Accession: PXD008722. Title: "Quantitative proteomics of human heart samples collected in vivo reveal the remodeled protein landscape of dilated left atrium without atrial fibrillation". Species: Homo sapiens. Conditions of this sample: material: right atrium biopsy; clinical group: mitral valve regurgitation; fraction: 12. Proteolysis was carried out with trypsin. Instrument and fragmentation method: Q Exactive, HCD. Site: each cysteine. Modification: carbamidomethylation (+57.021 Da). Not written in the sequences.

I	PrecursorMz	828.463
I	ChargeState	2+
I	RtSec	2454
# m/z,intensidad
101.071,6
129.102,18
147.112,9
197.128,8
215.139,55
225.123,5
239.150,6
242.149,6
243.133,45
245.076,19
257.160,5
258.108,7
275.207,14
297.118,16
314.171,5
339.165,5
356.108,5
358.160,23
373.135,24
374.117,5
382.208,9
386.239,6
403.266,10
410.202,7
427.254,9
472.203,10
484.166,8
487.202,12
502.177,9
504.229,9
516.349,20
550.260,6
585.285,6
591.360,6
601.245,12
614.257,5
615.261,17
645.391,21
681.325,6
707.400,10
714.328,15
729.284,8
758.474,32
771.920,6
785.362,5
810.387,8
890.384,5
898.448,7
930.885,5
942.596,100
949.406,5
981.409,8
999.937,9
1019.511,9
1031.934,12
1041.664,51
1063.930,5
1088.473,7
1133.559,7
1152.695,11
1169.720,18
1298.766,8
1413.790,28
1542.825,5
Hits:
1. IEDEQVLALQ[Deamidated]LQKK: high
Mods: deamidation on Q10; Theoretical neutral mass: 1654.9142 Da; From protein: Myosin-6 (MYH6, P13533); Residues: 1096-1109; Species: Homo sapiens; Residues the ladder does not order: L7-A8
Fragment assignments: 147.112 (y1), 275.207 (y2), 403.266 (y3), 516.349 (y4), 645.391 (y5), 758.474 (y6), 942.596 (y8), 1041.664 (y9), 1169.720 (y10), 1298.766 (y11), 1413.790 (y12), 707.400 (y12²⁺), 1542.825 (y13), 771.920 (y13²⁺), 243.133 (b2), 358.160 (b3), 487.202 (b4), 615.261 (b5), 714.328 (b6), 898.448 (b8), 129.102 (y1-H2O), 386.239 (y3-NH3), 1152.695 (y10-NH3), 225.123 (b2-H2O), 810.387 (b7-NH3), 215.139 (a2), 242.149 (internal LQ), 245.076 (internal ED), 257.160 (internal QK), 258.108 (internal EQ), 314.171 (internal ALQ[Deamidated]), 356.108 (internal EDE-H2O), 373.135 (internal DEQ), 374.117 (internal EDE), 427.254 (internal LALQ[Deamidated]), 472.203 (internal DEQV), 502.177 (internal EDEQ), 101.071 (Imm-Q)